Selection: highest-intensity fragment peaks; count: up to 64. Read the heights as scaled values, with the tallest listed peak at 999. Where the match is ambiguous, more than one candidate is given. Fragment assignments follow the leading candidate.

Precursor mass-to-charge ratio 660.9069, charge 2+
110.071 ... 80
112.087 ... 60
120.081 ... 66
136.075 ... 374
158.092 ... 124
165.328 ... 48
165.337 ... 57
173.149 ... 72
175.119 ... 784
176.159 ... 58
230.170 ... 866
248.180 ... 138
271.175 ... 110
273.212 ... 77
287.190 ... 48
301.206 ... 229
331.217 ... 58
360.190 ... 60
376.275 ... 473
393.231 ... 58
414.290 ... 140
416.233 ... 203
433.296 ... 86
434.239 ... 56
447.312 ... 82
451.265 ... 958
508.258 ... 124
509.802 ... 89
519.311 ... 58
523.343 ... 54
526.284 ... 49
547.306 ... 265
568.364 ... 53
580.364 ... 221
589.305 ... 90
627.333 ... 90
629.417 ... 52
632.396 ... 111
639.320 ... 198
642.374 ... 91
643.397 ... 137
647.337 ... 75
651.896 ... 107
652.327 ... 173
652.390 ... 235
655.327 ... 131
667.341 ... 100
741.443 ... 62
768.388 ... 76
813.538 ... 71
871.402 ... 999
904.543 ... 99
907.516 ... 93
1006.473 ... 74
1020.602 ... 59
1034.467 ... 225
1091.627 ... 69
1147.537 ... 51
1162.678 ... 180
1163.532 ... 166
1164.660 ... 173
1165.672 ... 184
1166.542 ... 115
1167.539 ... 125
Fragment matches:
* 376.275 = y1 +K[TMT6plex]
* 523.343 = y2 +F
* 580.364 = y3 +G
* 907.516 = y6 +NNV
* 1020.602 = y7 +I
* 301.206 = b1 +[TMT6plex]-A
* 414.290 = b2 +I
* 642.374 = b4 +NN
* 741.443 = b5 +V
* 273.212 = a1
* 651.896 = precursor-H2O^2
* 652.390 = precursor-NH3^2
* 120.081 = imm(F)
* 230.170 = tag ion
Putative peptide: [TMT6plex]-AINNVGFK[TMT6plex]
Posterior probability: 99%
PTMs: a TMT 6/10/11-plex tag on the N-terminus and a TMT 6/10/11-plex tag on K8; Chemical formula: C55[13C]8H103N13[15N]2O15; Calculated mass: 1319.7967 Da; Error: +1.9 ppm; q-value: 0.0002; Source protein: Small ribosomal subunit protein uS11 (rpsK, A0A6P1ZCP9); Residues: 99-106; Organism: Oceanidesulfovibrio marinus; Measured neutral mass: 1319.799 Da; Order taken from the database: none

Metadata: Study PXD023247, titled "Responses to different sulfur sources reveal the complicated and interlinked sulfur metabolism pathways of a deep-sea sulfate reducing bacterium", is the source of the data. Derived from Oceanidesulfovibrio marinus. Sample conditions: run type: fraction series; strain: CS1; material: cells. The peptides come from proteins digested with trypsin. Instrument: Q Exactive Plus; fragmentation: HCD.